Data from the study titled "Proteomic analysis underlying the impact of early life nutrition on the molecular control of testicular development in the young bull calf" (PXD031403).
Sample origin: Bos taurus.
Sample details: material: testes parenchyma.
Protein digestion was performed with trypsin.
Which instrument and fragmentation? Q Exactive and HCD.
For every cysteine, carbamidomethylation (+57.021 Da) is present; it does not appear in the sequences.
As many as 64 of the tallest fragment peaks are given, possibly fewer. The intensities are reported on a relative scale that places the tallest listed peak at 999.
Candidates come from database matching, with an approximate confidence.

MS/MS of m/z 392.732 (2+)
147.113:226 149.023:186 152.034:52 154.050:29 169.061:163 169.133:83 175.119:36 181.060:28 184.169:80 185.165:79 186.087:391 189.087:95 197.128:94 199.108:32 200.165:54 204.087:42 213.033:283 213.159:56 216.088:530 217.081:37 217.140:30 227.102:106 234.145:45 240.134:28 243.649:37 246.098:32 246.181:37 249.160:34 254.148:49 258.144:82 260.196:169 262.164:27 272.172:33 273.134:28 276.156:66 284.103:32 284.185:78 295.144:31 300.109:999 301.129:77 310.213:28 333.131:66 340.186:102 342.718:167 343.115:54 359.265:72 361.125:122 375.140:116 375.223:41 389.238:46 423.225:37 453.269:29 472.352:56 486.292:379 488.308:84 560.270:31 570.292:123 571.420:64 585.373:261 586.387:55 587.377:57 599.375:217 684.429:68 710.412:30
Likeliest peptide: GQIPEIK
Confidence: 0.99
Modifications: none
Elemental formula: C35H61N9O11
Order not fixed by the main ion series: G1-Q2
Labelled peaks: y1 at 147.113 | b2-NH3 at 169.061 | b2 at 186.087 | y4²⁺ at 243.649 | y2 at 260.196 | int IPE at 340.186 | y3 at 389.238 | int IPEI at 453.269 | y4 at 486.292 | y5 at 599.375 | y6-NH3 at 710.412